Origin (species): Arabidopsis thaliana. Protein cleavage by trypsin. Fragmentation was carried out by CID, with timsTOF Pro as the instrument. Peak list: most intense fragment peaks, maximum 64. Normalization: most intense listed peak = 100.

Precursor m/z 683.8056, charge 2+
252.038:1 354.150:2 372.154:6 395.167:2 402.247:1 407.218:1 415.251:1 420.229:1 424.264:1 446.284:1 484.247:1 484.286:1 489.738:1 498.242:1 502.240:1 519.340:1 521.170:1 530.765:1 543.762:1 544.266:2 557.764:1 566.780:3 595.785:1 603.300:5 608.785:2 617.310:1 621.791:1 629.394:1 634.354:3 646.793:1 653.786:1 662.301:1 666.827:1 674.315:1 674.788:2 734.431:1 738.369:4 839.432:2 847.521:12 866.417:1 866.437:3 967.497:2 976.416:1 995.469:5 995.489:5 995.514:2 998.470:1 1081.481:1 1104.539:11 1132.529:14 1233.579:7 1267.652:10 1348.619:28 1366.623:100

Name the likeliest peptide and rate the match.
* FSRSPYQEHTD	confident

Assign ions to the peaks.
1366.623 is precursor, 1132.529 is b9, 1104.539 is a9, 1233.579 is b10, 372.154 is y3, 995.469 is b8, 738.369 is b6, 354.150 is y3-H2O, 674.788 is precursor-H2O++, 608.785 is b10-NH3++, 557.764 is b9-H2O++, 976.416 is y8, 498.242 is b8++, 866.417 is b7

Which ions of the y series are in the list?
y3 and y8.